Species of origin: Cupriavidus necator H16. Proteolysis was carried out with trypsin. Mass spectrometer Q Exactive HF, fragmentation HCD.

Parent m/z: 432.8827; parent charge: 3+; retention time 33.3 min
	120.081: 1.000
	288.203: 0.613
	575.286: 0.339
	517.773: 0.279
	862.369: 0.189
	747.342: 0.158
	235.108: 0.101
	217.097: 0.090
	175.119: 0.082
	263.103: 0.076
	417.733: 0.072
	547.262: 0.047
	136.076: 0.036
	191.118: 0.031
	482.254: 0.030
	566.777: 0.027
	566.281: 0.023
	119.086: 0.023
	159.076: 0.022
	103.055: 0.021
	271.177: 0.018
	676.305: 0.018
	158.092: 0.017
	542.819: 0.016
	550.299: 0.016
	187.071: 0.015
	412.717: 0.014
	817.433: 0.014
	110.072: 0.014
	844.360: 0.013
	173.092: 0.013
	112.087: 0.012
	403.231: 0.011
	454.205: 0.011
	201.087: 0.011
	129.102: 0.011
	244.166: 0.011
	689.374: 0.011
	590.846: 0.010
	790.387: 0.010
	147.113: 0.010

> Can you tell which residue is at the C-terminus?
The residue is arginine (R).

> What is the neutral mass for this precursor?
The value is 1295.626 Da, the product of (m/z − 1.00728) and 3.

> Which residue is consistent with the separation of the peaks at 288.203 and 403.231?
It works out to 115.028, which fits aspartate (D) (residue mass 115.027).

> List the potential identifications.
FDAEQRFDLR
Assignment confidence: very strong, 99%

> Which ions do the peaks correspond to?
112.087	imm. R-NH3
120.081	imm. F
158.092	y1-NH3
159.076	DA-CO internal
173.092	AE-CO internal
175.119	y1
187.071	DA internal
201.087	AE internal
235.108	a2
263.103	b2
271.177	y2-NH3
288.203	y2
403.231	y3
417.733	y6²⁺
482.254	y7²⁺
517.773	y8²⁺
547.262	QRFD internal
550.299	y4
566.281	y9-H2O²⁺
566.777	y9-NH3²⁺
575.286	y9²⁺
689.374	y5-NH3
747.342	b6
817.433	y6-NH3